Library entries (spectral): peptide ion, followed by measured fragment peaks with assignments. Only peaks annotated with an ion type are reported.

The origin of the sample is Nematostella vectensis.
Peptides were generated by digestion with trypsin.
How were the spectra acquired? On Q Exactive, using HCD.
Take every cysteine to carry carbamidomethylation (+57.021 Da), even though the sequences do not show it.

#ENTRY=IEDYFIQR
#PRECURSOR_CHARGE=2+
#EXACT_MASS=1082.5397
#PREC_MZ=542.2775
Product m/z  Rel. Int.  annotation
86.097  1.00  imm. L/I
120.081  0.10  imm. F
136.076  0.05  imm. Y
175.118  0.09  y1
215.139  0.22  a2
243.134  0.10  b2
303.177  0.05  y2
358.163  0.07  b3
416.263  0.05  y3
563.330  0.08  y4
726.389  0.08  y5
841.419  0.17  y6
970.454  0.08  y7
Match probability: 99%

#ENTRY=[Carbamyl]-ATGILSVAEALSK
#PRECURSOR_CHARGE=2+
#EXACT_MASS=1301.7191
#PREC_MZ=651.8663
Product m/z  Rel. Int.  annotation
115.050  0.06  b1
129.102  0.30  y1-H2O
198.087  0.16  b2-H2O
234.144  0.16  y2
255.108  0.77  b3-H2O
272.160  0.08  internal TGI
273.120  1.00  b3
347.226  0.05  y3
386.203  0.54  b4
418.265  0.16  y4
499.285  0.05  b5
547.307  0.09  y5
618.347  0.29  y6
667.377  0.06  b7-H2O
717.410  0.09  y7
804.449  0.55  y8
917.529  0.57  y9
Match probability: 90%